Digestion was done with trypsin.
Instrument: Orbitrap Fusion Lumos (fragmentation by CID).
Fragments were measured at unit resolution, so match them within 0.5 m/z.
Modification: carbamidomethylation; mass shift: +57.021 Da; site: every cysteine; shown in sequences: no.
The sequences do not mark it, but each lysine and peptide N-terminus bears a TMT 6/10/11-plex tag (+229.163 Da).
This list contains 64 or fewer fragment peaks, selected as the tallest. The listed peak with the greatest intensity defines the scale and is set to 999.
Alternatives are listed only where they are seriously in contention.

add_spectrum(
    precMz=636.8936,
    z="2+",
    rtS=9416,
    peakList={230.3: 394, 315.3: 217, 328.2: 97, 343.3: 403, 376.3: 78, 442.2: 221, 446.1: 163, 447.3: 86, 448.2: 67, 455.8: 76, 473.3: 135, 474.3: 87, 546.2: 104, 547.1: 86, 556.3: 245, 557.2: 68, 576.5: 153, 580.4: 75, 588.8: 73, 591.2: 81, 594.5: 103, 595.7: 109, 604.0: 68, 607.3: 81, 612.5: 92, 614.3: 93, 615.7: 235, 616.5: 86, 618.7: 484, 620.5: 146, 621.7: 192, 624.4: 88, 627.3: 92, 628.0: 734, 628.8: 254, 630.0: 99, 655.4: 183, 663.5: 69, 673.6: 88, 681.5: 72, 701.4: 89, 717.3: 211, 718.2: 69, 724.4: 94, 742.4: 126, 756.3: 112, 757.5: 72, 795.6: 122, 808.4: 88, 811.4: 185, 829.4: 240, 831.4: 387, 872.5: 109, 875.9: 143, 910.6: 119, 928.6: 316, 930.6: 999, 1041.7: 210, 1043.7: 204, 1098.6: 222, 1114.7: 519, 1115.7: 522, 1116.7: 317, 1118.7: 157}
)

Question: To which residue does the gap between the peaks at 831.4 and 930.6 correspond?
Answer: The peaks are 99.2 apart, matching valine (V) with residue mass 99.1.

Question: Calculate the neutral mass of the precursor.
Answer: 1271.773 Da, where the mass equals 2 times (m/z − 1.00728).

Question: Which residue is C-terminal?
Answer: Arginine, symbol R.

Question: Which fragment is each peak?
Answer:
717.3,y7
831.4,y8
930.6,y9
343.3,b1
442.2,b2
556.3,b3
655.4,b4
742.4,b5
829.4,b6
928.6,b7
1041.7,b8
1098.6,b9
328.2,y3-NH3
724.4,b5-H2O
811.4,b6-H2O
910.6,b7-H2O
315.3,a1
628.0,precursor-H2O^2
557.2,b3 13C
718.2,y7 13C

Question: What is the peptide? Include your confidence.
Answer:
* IVNVSSVLGR (secure)

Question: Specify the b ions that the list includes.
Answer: b1, b2, b3, b4, b5, b6, b7, b8 and b9.

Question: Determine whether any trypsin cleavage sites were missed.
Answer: No missed cleavages.